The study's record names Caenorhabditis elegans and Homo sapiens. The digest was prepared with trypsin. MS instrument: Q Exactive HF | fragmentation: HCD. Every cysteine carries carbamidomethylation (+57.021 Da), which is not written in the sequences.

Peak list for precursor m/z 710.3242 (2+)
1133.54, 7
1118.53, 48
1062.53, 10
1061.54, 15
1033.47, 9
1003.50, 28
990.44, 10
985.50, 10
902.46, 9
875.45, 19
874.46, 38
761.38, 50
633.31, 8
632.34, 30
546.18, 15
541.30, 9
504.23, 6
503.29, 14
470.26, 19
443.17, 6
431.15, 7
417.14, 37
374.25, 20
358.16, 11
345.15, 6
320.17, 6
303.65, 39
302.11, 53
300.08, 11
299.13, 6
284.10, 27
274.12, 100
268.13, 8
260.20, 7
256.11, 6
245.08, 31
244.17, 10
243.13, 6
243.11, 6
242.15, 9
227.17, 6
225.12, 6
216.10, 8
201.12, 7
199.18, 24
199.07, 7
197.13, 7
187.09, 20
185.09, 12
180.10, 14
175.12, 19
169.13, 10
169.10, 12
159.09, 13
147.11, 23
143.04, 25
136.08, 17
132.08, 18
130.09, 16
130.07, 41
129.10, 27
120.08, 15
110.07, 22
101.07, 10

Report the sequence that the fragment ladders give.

With a charge of 2+, the precursor at m/z 710.3242 amounts to 1418.634 Da as a neutral molecule.

Here is the y series, read from the C-terminus and starting from water plus a proton (19.018):
y1 147.11: +128.09 = K
y3 374.25: +227.14 = a gap that could be A + R, or L/I + N, or Q + V
y4 503.29: +129.04 = E
y5 632.34: +129.05 = E
y6 761.38: +129.04 = E
y7 874.46: +113.08 = L/I
y8 1003.50: +129.04 = E
y9 1118.53: +115.03 = D
Interval from the last y ion to the full peptide (MH+): 301.11 = a gap that could be D + W

b ladder from the N-terminus, baseline proton = 1.007:
b2 302.11: +301.10 = a gap that could be D + W
b3 417.14: +115.03 = D
b4 546.18: +129.04 = E

What the steps support is [gap 301.10]DELEEE[gap 227.14]K; they leave the rest open. Each L may be isoleucine.

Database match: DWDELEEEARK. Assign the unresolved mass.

Gap 301.10 -> DW (301.106)
Gap 227.14 -> AR (227.138)
Its calculated mass is 1418.631 Da, and the precursor gives 1418.634.

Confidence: 99%
Assignments:
147.11: y1 +K
374.25: y3 +AR
503.29: y4 +E
632.34: y5 +E
761.38: y6 +E
874.46: y7 +L
1003.50: y8 +E
1118.53: y9 +D
302.11: b2 +DW
417.14: b3 +D
546.18: b4 +E
129.10: y1-H2O
130.09: y1-NH3
985.50: y8-H2O
284.10: b2-H2O
274.12: a2
225.12: internal EL-H2O
243.13: internal EL
245.08: internal DE
358.16: internal DEL
431.15: internal WDE
159.09: imm W